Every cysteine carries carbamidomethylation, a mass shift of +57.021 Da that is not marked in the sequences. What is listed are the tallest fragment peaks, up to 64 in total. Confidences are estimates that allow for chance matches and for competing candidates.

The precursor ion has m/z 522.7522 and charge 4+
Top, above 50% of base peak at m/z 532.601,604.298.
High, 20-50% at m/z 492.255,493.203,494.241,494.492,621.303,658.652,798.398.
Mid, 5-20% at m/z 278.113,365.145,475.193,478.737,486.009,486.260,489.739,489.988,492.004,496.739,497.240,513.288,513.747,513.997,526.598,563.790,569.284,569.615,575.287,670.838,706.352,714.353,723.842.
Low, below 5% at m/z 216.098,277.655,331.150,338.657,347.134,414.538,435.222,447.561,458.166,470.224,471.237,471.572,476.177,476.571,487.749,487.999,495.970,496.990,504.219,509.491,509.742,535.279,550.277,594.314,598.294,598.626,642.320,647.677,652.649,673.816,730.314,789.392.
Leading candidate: GGYSQPASVDGLSVHHSFSR
Estimated probability: 0.99
Elemental formula: C90H134N28O30 | Calculated monoisotopic mass: 2086.9821 Da | Error: -1.1 ppm | Intensity explained: 66% | Bonds covered: 11 of 19 | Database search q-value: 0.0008 | Protein: Cell surface hyaluronidase (Cemip2, Q5FWI3) | Protein's organism: Mus musculus | Residues whose order the peaks leave open: P6-A7, V14-R20
Labelled peaks: y7^2+ = 435.222, y8^2+ = 478.737, y9^2+ = 535.279, y10^2+ = 563.790, y11^2+ = 621.303, y11^3+ = 414.538, y12^2+ = 670.838, y12^3+ = 447.561, y13^2+ = 714.353, y13^3+ = 476.571, y15^2+ = 798.398, y15^3+ = 532.601, y16^3+ = 575.287, y17^3+ = 604.298, y18^3+ = 658.652, y18^4+ = 494.241, b3 = 278.113, b4 = 365.145, b5 = 493.203, y8-NH3^2+ = 470.224, y15-H2O^2+ = 789.392, b4-H2O = 347.134, b5-H2O = 475.193, b5-NH3 = 476.177, b8-H2O = 730.314, int. SQ = 216.098, y18^4+ M+1 = 494.492

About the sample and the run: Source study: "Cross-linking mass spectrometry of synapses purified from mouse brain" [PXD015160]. The sample comes from Mus musculus. Digestion enzyme: trypsin. The instrument was LTQ Orbitrap, and the fragmentation method was CID.